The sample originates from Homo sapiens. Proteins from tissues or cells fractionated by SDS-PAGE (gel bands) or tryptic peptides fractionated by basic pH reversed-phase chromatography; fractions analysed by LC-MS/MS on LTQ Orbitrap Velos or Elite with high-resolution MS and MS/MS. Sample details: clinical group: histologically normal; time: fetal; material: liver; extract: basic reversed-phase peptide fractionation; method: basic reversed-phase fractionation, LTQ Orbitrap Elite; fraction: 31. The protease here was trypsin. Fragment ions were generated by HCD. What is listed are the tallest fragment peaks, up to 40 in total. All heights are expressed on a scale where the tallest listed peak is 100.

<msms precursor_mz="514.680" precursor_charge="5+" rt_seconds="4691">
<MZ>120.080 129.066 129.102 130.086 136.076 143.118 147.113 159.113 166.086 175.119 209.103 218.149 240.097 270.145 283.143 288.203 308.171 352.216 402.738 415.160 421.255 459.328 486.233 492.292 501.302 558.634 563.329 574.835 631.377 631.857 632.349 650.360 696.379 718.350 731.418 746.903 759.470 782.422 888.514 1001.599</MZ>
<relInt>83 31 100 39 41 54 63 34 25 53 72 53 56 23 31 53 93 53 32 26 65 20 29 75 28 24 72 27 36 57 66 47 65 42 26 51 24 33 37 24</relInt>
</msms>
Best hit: AHVLAASVEQATENFLEKGDKIAK
Assignment confidence: 99%
Also possible: n/a
Elemental formula: C113H185N31O37
Theoretical neutral mass: 2568.3548 Da
Matched intensity: 67%
Protein's organism: Homo sapiens
Residues whose order the peaks leave open: A1-H2, V8-Q10, G19-D20, K21-I22
Explained peaks: Imm-F = 120.080; y1-H2O = 129.102; y1-NH3 = 130.086; y1 = 147.113; b2 = 209.103; y2 = 218.149; b3 = 308.171; b4 = 421.255; y4 = 459.328; b5 = 492.292; y9++ = 501.302; b6 = 563.329; y10++ = 574.835; y6 = 631.377; y11++ = 631.857; b7-H2O = 632.349; b7 = 650.360; y12++ = 696.379; b8-H2O = 731.418; y13++ = 746.903; y7 = 759.470; y14++ = 782.422; y8 = 888.514; y9 = 1001.599